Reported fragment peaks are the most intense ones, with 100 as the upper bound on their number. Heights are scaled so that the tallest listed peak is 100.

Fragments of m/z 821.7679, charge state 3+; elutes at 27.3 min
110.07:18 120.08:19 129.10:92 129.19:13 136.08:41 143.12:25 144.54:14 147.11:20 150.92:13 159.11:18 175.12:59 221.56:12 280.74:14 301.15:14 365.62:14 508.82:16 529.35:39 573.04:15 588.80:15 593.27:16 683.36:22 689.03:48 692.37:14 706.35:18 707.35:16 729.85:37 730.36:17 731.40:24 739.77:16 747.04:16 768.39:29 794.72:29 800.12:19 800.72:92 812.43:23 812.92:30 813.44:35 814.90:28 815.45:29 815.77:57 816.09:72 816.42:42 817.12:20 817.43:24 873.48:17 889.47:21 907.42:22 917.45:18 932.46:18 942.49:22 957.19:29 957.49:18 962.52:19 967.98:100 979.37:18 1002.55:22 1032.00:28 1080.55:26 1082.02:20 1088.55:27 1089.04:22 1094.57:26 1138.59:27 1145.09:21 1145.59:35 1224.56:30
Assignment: AVLDRMNLLSGGRYGESDQIIR - 0.90
Mods: none | Calculated mass: 2462.2700 Da | Precursor error: +4.8 ppm | Cleavages seen: 8 of 21 | Organism: Acididesulfobacillus acetoxydans | Neutral mass: 2462.282 Da | Order taken from the database: A1-M6, N7-R13, G15-E16, S17-D18
Ions assigned:
175.12 y1
529.35 y4
731.40 y6
917.45 y8
1080.55 y9
889.47 y16 2+
692.37 b13 2+
967.98 b18 2+
1032.00 b19 2+
1088.55 b20 2+
1145.09 b21 2+
1082.02 y19-NH3 2+
1138.59 y20-NH3 2+
143.12 a2
815.77 precursor-H2O 3+
816.09 precursor-NH3 3+
136.08 imm. Y
1145.59 b21 2+ 13C

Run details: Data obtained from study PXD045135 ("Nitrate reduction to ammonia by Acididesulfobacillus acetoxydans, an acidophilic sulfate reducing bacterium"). This one is from Acididesulfobacillus acetoxydans. The protein sample was treated with trypsin for digestion. How were the spectra acquired? On Orbitrap Exploris 480, using HCD.